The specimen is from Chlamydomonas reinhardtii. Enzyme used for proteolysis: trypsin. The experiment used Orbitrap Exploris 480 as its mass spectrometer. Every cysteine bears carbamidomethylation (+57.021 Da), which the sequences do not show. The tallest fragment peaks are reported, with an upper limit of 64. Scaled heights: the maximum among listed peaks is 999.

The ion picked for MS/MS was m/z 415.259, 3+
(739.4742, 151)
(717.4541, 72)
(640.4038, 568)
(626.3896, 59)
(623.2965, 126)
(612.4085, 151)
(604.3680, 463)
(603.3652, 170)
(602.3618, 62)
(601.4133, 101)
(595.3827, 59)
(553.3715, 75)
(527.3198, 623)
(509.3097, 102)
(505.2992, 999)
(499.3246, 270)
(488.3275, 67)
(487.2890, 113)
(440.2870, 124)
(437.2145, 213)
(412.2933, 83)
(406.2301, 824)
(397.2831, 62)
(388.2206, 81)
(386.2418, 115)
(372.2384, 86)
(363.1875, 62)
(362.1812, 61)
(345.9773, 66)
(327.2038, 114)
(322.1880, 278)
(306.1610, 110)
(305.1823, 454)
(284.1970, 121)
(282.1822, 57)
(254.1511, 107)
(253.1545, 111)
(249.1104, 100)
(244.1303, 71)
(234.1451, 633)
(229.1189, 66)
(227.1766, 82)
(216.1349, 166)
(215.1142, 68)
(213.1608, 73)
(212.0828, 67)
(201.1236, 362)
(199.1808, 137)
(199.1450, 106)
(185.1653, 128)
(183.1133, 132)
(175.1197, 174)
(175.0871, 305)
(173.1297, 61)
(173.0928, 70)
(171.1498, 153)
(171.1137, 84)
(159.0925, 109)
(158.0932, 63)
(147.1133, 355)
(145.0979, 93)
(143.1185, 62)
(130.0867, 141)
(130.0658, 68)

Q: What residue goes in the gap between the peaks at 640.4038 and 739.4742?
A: The gap is 99.0704, which matches valine (V), residue mass 99.0684.

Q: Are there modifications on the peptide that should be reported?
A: No.

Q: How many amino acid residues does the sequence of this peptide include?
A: Its length is 12 residues.

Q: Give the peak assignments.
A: 147.1133: y1, 234.1451: y2, 305.1823: y3, 406.2301: y4, 505.2992: y5, 253.1545: y5++, 604.3680: y6, 717.4541: y7, 244.1303: b2, 527.3198: b5, 640.4038: b6, 739.4742: b7, 130.0867: y1-NH3, 388.2206: y4-H2O, 487.2890: y5-H2O, 509.3097: b5-H2O, 216.1349: a2, 499.3246: a5, 612.4085: a6, 143.1185: internal GL-CO, 145.0979: internal TA-CO, 171.1137: internal GL, 171.1498: internal VV-CO, 173.0928: internal TA, 173.1297: internal VT-CO, 183.1133: internal VT-H2O, 185.1653: internal LV-CO, 199.1450: internal VV, 199.1808: internal LL-CO, 201.1236: internal VT, 213.1608: internal LV, 227.1766: internal LL, 284.1970: internal GLL, 397.2831: internal GLLL, 412.2933: internal KGLL

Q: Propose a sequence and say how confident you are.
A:
* DKGLLLVVTASK [99%]

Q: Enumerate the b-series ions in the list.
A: b2, b5, b6 and b7.